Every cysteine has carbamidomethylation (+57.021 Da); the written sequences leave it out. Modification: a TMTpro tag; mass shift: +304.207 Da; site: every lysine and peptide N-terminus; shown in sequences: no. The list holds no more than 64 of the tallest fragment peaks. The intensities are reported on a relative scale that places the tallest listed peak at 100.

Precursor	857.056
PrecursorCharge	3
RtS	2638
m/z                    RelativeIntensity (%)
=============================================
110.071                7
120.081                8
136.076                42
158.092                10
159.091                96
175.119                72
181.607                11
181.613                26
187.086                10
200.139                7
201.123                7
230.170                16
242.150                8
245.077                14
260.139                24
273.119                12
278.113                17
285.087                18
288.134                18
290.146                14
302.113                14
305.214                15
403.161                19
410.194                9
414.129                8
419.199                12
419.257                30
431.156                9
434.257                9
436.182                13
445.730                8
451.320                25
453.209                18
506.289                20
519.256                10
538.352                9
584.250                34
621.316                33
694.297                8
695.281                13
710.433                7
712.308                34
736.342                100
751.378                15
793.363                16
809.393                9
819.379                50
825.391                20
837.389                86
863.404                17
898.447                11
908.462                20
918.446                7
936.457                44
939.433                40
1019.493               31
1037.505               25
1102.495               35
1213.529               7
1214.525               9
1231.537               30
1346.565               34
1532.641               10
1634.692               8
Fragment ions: y1 = 175.119; y2 = 290.146; y3 = 453.209; y4 = 584.250; y5 = 712.308; y6 = 825.391; y7 = 939.433; y8 = 1102.495; y9 = 1231.537; y10 = 1346.565; y11 = 1532.641; b1 = 419.257; b2 = 506.289; b3 = 621.316; b4 = 736.342; b5 = 837.389; b6 = 936.457; b7 = 1037.505; y1-NH3 = 158.092; y2-NH3 = 273.119; y3-NH3 = 436.182; y5-H2O = 694.297; y5-NH3 = 695.281; y9-H2O = 1213.529; b5-H2O = 819.379; b6-H2O = 918.446; b7-H2O = 1019.493; a5 = 809.393; a6 = 908.462; internal-TV = 201.123; internal-IQ = 242.150; internal-DE = 245.077; internal-TW-CO = 260.139; internal-YN = 278.113; internal-TW = 288.134; internal-WD = 302.113; internal-TWD = 403.161; internal-WDE = 431.156; internal-YNIQ = 519.256; immonium Y = 136.076; immonium W = 159.091; tag ion = 305.214; y9-H2O iso1 = 1214.525
Call: NSDDTVTWDEYNIQMYDR
Match confidence: 0.99
PTMs: only the fixed ones
Molecular formula: C104[13C]7H162N26[15N]2O40S
Cleavages seen: 17 of 17
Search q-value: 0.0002
Protein match: Reticulocalbin-2 (RCN2, Q14257)
Residues: 112-129
Taxon: Homo sapiens
Observed mass: 2568.146 Da
Order not shown by the fragments: none

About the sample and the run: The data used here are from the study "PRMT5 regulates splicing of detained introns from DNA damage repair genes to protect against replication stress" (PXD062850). Sample organism: Homo sapiens. The enzyme used for digestion was trypsin. Fragmentation: HCD; instrument: Orbitrap Eclipse.